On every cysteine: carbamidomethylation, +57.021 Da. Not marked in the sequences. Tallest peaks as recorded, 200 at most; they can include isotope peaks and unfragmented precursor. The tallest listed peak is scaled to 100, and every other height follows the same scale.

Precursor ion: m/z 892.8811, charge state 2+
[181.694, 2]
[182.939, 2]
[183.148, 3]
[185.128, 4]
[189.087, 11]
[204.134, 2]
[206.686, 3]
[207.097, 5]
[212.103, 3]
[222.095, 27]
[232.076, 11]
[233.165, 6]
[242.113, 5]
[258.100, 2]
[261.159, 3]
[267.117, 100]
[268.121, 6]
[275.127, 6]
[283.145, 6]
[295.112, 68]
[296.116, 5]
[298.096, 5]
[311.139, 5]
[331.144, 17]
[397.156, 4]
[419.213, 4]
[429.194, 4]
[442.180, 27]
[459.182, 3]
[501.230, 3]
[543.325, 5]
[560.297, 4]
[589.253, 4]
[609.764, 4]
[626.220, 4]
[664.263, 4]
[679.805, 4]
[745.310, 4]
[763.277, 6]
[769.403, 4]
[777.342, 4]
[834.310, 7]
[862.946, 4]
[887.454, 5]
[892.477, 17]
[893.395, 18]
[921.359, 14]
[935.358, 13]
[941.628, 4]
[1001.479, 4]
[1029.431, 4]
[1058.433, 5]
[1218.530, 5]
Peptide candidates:
#1 MYFLTAHHCGMGTAST	fair, 80%
Annotation:
- y(2) +ST, 207.097
- y(9), 921.359
- y(10) +H, 1058.433
- b(2) +MY, 295.112
- b(3) +F, 442.180
- b(8), 1001.479
- b(8)++, 501.230
- b(10) +CG, 1218.530
- b(10)++, 609.764
- y(2)-H2O, 189.087
- b(13)-H2O++, 745.310
- a(2), 267.117
- int(FL-CO), 233.165
- int(FL), 261.159
- int(HH), 275.127
- int(YF-CO), 283.145
- int(HC), 298.096
- int(YF), 311.139
- a(2) iso1, 268.121
- b(2) iso1, 296.116

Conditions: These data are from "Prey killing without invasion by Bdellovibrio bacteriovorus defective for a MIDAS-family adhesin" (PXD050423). Sample conditions: organism: Escherichia coli prey with Bdellovibrio bacteriovorus predator; strain: B. bacteriovorus HD100 Δbd0875 on E. coli S17-1; material: empty bdelloplasts enriched by Percoll gradient; genotype: predator deletion of bd0875 (MIDAS adhesin). Digestion of the proteins employed trypsin. Run on Q Exactive, fragmented with HCD.